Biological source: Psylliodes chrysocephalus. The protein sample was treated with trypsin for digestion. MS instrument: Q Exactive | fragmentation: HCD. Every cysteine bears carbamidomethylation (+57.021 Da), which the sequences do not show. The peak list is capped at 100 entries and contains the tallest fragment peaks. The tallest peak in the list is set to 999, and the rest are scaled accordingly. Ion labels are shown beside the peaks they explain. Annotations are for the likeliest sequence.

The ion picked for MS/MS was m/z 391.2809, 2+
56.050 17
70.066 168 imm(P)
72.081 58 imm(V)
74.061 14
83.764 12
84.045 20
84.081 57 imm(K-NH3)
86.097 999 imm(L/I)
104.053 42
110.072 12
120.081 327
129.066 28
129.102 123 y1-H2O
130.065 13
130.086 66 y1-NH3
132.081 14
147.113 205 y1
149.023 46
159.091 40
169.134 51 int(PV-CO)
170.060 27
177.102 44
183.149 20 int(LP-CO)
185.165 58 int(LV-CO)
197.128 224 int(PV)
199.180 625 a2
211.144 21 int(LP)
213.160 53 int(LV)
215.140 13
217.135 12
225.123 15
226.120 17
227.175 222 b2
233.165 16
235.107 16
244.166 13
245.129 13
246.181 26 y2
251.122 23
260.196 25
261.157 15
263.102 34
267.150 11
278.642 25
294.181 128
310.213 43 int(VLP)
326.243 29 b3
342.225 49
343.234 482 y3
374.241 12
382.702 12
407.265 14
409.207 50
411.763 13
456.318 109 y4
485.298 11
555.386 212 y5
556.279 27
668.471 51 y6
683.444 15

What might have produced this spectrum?
LLVLPVK [99%]

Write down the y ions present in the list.
y1, y2, y3, y4, y5 and y6.